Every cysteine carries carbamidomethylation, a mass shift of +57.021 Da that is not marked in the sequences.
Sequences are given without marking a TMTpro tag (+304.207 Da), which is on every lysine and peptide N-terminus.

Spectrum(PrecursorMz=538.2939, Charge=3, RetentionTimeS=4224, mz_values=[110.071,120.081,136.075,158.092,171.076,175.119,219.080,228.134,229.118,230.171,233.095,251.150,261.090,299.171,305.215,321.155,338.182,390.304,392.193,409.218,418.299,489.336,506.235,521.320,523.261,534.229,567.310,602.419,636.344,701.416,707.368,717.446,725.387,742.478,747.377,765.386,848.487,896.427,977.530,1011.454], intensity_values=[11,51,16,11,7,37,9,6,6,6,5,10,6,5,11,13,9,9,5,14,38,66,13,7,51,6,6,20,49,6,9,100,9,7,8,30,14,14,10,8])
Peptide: LALDMEINAYR - 99%
Molecular formula: C65[13C]7H118N16[15N]2O21S; Matched intensity: 80%; Bond coverage: 10 of 10; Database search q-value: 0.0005; Residues the ladder does not order: none
Fragment assignments: 136.075 imm(Y), 158.092 y1-NH3, 175.119 y1, 228.134 int IN, 229.118 int LD, 233.095 int ME-CO, 261.090 int ME, 299.171 int INA, 305.215 tag ion, 321.155 y2-NH3, 338.182 y2, 390.304 a1, 392.193 y3-NH3, 409.218 y3, 418.299 b1, 489.336 b2, 506.235 y8^2, 523.261 y4, 602.419 b3, 636.344 y5, 717.446 b4, 747.377 y6-H2O, 765.386 y6, 848.487 b5, 896.427 y7, 977.530 b6, 1011.454 y8

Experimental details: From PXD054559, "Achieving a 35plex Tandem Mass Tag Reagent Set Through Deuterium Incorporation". The sample was taken from Homo sapiens. The sample: material: cells. The peptides result from digestion with trypsin. Tandem mass spectra were obtained by HCD.